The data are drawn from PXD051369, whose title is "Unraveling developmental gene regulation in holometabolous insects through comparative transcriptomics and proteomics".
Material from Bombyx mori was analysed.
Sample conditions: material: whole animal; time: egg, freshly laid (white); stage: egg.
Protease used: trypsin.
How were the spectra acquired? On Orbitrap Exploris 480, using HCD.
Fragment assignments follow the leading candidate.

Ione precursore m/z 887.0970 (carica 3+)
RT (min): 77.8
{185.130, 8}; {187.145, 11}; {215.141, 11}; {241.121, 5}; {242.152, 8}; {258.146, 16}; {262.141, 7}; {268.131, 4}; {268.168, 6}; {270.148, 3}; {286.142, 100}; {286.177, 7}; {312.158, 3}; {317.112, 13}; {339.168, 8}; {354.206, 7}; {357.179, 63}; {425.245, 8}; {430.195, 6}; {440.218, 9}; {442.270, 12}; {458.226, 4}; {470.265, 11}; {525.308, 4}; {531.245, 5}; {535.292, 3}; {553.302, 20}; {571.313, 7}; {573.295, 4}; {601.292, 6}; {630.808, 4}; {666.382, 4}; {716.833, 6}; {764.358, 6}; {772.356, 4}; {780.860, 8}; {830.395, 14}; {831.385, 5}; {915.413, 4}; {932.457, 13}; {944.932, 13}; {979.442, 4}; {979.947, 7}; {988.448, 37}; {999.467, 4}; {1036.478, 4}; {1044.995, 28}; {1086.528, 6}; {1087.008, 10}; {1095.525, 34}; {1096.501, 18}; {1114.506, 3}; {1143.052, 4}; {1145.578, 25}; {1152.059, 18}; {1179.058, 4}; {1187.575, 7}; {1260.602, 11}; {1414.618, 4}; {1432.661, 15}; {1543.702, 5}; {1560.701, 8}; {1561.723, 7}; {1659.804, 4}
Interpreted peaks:
286.142 → b3
357.179 → b4
988.448 → y19++
1095.525 → y21++
1044.995 → y20++
1145.578 → y11
553.302 → b6-H2O
1152.059 → y22++
258.146 → a3
1432.661 → y14
830.395 → y16++
317.112 → internal SND
944.932 → y18++
932.457 → y9
442.270 → a5
215.141 → internal LT
1260.602 → y12
187.145 → internal LT-CO
470.265 → b5
1087.008 → y21-NH3++
780.860 → y15++
339.168 → b4-H2O
242.152 → internal GLA
1560.701 → y15
185.130 → internal LA
286.177 → internal ALT
979.947 → y19-H2O++ 13C
571.313 → b6
1187.575 → y23++
262.141 → y2
268.168 → internal ALT-H2O
430.195 → internal LSND
601.292 → y6
716.833 → y14++
764.358 → y7
1543.702 → y15-NH3
1179.058 → y23-NH3++
268.131 → b3-H2O
1659.804 → y16
772.356 → y15-NH3++
1036.478 → y20-NH3++
573.295 → y11++
1143.052 → y22-H2O++
630.808 → y12++
979.442 → y19-H2O++
666.382 → b7-H2O
First choice: DGLALTLSNDVQGDDGRPAYGD(-h2o)GKDK, leaning, 80%